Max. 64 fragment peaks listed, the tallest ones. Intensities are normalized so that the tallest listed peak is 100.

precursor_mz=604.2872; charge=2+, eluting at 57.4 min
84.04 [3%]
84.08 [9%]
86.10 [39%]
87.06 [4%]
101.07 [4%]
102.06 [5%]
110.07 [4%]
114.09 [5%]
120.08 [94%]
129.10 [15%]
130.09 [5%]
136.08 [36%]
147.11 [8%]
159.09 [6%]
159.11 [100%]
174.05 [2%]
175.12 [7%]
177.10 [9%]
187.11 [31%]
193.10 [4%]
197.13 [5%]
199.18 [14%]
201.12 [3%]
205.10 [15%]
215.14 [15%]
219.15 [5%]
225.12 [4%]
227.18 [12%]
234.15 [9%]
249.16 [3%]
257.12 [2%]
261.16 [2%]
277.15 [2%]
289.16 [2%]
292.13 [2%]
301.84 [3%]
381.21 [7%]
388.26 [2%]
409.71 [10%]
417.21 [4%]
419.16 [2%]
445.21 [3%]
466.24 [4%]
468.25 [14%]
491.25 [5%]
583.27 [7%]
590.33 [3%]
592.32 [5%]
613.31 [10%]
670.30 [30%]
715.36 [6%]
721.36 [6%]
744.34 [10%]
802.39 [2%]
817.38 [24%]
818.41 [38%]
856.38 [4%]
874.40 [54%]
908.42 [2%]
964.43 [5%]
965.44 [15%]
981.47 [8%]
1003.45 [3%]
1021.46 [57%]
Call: SVFGFSDSFSK 99%
Formula: C56H78N12O18; Monoisotopic mass: 1206.5557 Da; Mass error: +3.4 ppm; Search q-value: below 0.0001; Protein match: Vacuolar protein sorting-associated protein (SMACR_09548, A0A8S8ZY54); Location: 2885-2895; Taxon: Sordaria macrospora; Precursor neutral mass: 1206.560 Da; Order not fixed by the main ion series: S1-V2
Matched peaks:
84.04 [3%] "?"
84.08 [9%] "imm(K-NH3)"
86.10 [39%] "?"
87.06 [4%] "?"
101.07 [4%] "?"
102.06 [5%] "?"
110.07 [4%] "?"
114.09 [5%] "?"
120.08 [94%] "imm(F)"
129.10 [15%] "y1-H2O"
130.09 [5%] "y1-NH3"
136.08 [36%] "?"
147.11 [8%] "y1"
159.09 [6%] "?"
159.11 [100%] "a2"
174.05 [2%] "?"
175.12 [7%] "?"
177.10 [9%] "FG-CO internal"
187.11 [31%] "b2"
193.10 [4%] "?"
197.13 [5%] "?"
199.18 [14%] "?"
201.12 [3%] "?"
205.10 [15%] "FG internal"
215.14 [15%] "?"
219.15 [5%] "?"
225.12 [4%] "?"
227.18 [12%] "?"
234.15 [9%] "y2"
249.16 [3%] "?"
257.12 [2%] "?"
261.16 [2%] "?"
277.15 [2%] "?"
289.16 [2%] "?"
292.13 [2%] "GFS internal"
301.84 [3%] "?"
381.21 [7%] "y3"
388.26 [2%] "?"
409.71 [10%] "?"
417.21 [4%] "?"
419.16 [2%] "?"
445.21 [3%] "?"
466.24 [4%] "?"
468.25 [14%] "y4"
491.25 [5%] "?"
583.27 [7%] "y5"
590.33 [3%] "?"
592.32 [5%] "?"
613.31 [10%] "?"
670.30 [30%] "y6"
715.36 [6%] "?"
721.36 [6%] "?"
744.34 [10%] "?"
802.39 [2%] "?"
817.38 [24%] "y7"
818.41 [38%] "?"
856.38 [4%] "y8-H2O"
874.40 [54%] "y8"
908.42 [2%] "?"
964.43 [5%] "?"
965.44 [15%] "?"
981.47 [8%] "?"
1003.45 [3%] "y9-H2O"
1021.46 [57%] "y9"

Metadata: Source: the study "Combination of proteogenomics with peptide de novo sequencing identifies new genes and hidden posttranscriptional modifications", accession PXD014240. The material is from Sordaria macrospora. Peptides were generated by digestion with trypsin.